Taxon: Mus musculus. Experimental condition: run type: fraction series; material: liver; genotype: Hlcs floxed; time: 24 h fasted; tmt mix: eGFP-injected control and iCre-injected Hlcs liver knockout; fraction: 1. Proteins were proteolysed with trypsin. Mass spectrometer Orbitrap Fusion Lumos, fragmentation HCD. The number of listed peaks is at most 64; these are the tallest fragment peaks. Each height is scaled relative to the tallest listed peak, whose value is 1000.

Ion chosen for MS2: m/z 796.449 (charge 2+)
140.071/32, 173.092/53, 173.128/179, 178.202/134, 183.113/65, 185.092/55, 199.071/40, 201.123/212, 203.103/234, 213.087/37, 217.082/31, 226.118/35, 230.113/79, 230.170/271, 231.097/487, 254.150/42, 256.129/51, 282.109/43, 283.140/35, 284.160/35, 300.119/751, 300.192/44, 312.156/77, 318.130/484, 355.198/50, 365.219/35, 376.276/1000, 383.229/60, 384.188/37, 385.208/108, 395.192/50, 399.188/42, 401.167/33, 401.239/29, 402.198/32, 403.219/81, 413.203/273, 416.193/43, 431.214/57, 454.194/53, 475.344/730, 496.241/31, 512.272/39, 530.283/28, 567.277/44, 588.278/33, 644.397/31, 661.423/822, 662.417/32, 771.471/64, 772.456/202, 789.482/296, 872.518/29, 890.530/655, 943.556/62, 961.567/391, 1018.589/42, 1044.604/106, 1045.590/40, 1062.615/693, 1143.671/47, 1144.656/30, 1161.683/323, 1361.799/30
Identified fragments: y1 376.276; y2 475.344; y3 661.423; y4 789.482; y5 890.530; y6 961.567; y7 1062.615; y8 1161.683; y10 1361.799; b2 231.097; b3 318.130; b4 431.214; b5 530.283; y3-17 644.397; y4-18 771.471; y4-17 772.456; y5-18 872.518; y6-18 943.556; y7-18 1044.604; y7-17 1045.590; y8-18 1143.671; y8-17 1144.656; b2-18 213.087; b3-18 300.119; b4-18 413.203; b5-18 512.272; a2 203.103; a4 403.219; internal TA 173.092; internal SI-28 173.128; internal SI-18 183.113; internal ES-18 199.071; internal SI 201.123; internal ES 217.082; internal TQ 230.113; internal SIV 300.192; internal SIVT 401.239; internal TATQ 402.198; internal TQW 416.193; tag ion 230.170
Leading candidate: TESIVTATQWVK[+229.1629], 0.99
Formula: C69[13C]4H119N16[15N]O22 | Explained intensity: 88% | Bonds covered: 10 of 11 | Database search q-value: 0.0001 | Observed mass: 1590.883 Da | Order not fixed by the main ion series: T1-E2